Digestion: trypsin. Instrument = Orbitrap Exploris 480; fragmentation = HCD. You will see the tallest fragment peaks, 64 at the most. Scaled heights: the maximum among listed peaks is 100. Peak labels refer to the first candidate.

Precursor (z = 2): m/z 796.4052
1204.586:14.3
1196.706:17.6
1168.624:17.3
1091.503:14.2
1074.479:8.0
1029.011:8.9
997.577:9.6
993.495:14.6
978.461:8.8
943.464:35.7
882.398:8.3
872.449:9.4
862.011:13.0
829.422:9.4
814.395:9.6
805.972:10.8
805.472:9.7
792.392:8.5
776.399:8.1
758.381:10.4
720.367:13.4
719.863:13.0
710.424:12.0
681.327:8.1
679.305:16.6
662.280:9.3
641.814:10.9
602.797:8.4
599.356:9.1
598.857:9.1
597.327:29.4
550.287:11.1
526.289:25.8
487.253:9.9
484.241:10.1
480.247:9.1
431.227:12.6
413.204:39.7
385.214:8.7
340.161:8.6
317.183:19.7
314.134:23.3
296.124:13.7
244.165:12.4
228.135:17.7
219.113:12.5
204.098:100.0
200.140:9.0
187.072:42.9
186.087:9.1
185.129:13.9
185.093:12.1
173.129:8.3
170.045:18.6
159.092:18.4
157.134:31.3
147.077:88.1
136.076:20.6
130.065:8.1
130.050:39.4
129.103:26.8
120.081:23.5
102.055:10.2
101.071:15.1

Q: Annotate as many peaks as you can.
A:
- 101.071: imm(Q)
- 102.055: imm(E)
- 130.050: y_1-NH3
- 136.076: imm(Y)
- 147.077: y_1
- 157.134: a_2
- 185.129: b_2
- 186.087: y_2-H2O
- 187.072: y_2-NH3
- 204.098: y_2
- 296.124: int PSE-H2O
- 314.134: int PSE
- 317.183: y_3
- 413.204: int PSEV
- 431.227: y_4
- 480.247: b_5-H2O
- 526.289: int PSEVL
- 597.327: b_6
- 681.327: y_6
- 882.398: y_8
- 978.461: y_9-NH3

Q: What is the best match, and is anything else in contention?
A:
1. AIPSEVLSNSYNLGQ: confident, 99%

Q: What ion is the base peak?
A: The ion at m/z 204.098 is y_2, corresponding to the last 2 residues (GQ), charge 1+.

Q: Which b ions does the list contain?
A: b2 and b6.